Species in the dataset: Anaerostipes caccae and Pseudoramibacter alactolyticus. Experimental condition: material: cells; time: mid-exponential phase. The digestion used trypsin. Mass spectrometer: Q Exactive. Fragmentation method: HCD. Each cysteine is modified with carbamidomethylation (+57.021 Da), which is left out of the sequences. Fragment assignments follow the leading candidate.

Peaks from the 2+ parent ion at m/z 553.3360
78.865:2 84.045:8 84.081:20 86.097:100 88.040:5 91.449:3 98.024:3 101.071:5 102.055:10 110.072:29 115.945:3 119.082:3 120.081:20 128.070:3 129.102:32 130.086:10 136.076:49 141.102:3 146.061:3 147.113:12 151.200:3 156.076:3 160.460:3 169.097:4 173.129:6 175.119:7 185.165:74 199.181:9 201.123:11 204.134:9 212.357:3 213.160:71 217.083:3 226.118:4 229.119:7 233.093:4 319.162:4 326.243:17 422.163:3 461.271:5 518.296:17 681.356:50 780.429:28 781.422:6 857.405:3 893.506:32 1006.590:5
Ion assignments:
mz,ion
147.113,y(1) +K
461.271,y(5)
518.296,y(6) +G
681.356,y(7) +Y
780.429,y(8) +V
893.506,y(9) +L
1006.590,y(10) +L
213.160,b(2) +VL
326.243,b(3) +L
129.102,y(1)-H2O
130.086,y(1)-NH3
185.165,a(2)
173.129,internal SI-CO
201.123,internal SI
84.081,imm. K-NH3
86.097,imm. L/I
136.076,imm. Y
Best candidate: VLLVYGGGSIK
How sure: 99%
Theoretical neutral mass: 1104.6543 Da
Intensity explained: 75%
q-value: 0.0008